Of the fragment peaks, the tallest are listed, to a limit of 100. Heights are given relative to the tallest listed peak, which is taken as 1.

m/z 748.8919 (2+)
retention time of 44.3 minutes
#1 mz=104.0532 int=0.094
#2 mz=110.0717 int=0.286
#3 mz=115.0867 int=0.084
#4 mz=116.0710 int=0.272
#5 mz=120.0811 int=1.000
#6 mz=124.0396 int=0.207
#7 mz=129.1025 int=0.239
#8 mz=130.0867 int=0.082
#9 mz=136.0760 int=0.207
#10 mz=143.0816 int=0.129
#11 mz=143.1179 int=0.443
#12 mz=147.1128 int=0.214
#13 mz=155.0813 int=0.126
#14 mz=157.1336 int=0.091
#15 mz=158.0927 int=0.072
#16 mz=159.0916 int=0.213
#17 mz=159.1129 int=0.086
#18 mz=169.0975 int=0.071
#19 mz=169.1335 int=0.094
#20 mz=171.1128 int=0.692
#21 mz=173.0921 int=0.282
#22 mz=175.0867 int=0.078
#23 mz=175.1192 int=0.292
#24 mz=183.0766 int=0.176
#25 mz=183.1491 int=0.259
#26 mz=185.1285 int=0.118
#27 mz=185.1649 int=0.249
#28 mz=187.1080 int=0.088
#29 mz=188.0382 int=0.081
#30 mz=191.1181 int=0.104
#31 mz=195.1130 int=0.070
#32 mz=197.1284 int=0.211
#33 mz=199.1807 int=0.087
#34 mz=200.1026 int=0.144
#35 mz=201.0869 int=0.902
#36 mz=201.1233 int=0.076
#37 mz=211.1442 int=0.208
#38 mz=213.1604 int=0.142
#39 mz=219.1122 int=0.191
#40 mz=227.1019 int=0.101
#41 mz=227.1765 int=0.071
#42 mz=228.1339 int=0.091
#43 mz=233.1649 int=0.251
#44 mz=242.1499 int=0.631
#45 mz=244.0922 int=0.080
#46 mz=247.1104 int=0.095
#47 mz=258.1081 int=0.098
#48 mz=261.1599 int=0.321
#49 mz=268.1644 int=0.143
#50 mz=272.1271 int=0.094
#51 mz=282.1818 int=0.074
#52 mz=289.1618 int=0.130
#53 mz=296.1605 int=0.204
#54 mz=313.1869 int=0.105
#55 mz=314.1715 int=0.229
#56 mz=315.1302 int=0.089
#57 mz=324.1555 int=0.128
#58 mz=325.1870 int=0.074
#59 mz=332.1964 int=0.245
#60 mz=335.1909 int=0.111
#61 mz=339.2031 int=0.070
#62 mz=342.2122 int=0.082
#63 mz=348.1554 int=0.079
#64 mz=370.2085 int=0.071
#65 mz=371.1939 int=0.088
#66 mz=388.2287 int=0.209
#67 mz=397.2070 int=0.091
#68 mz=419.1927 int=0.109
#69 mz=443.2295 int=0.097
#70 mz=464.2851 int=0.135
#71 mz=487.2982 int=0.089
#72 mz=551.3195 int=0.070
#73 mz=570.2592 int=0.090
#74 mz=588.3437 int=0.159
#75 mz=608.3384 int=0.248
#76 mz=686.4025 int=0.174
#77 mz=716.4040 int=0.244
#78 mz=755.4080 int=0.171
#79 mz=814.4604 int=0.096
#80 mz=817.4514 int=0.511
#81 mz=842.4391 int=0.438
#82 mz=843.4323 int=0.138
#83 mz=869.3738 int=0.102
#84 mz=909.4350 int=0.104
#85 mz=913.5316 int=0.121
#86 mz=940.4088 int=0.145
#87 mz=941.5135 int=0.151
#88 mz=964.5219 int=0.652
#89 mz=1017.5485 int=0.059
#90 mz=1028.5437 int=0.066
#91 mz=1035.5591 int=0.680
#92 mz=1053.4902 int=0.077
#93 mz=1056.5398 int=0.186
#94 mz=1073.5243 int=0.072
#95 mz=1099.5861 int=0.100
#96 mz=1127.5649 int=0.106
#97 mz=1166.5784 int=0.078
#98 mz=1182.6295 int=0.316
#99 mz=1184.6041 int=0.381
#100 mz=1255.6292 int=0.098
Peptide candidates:
- GLAAGADVSFGSFGLK, 99%
Modified residues: none
Formula: C68H105N17O21
Theoretical neutral mass: 1495.7671 Da
Precursor mass error: +1.4 ppm
Residues whose order the peaks leave open: G1-L2, F13-L15
Annotation: 147.1128 = y1; 464.2851 = y4; 551.3195 = y5; 608.3384 = y6; 755.4080 = y7; 842.4391 = y8; 941.5135 = y9; 1056.5398 = y10; 1127.5649 = y11; 1184.6041 = y12; 1255.6292 = y13; 171.1128 = b2; 242.1499 = b3; 313.1869 = b4; 370.2085 = b5; 129.1025 = y1-H2O; 130.0867 = y1-NH3; 1166.5784 = y12-H2O; 143.1179 = a2; 342.2122 = a5; 200.1026 = int(AAG); 244.0922 = int(GAD); 315.1302 = int(AGAD); 120.0811 = imm(F)
Apparently also in the isolation window: EALFAFTQTVVNR (2+, m/z 748.40): 175.1192 = y1; 201.0869 = b2; 289.1618 = y2; 314.1715 = b3; 388.2287 = y3; 487.2982 = y4; 588.3437 = y5; 716.4040 = y6; 817.4514 = y7; 964.5219 = y8; 1035.5591 = y9; 1182.6295 = y10

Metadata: Sampled organism(s): Salmonella enterica subsp. enterica serovar Cerro. Pull-down of proteins from Salmonella enterica serovar Cerro 87 lysate using biotinylated DNA probes with or without phosphorothioate (PT) modification. The design compares proteins bound to the PT-modified probe (B12) with those bound to the non-PT probe (B34), which has the same sequence. The protein sample was treated with trypsin for digestion. Which instrument? Q Exactive.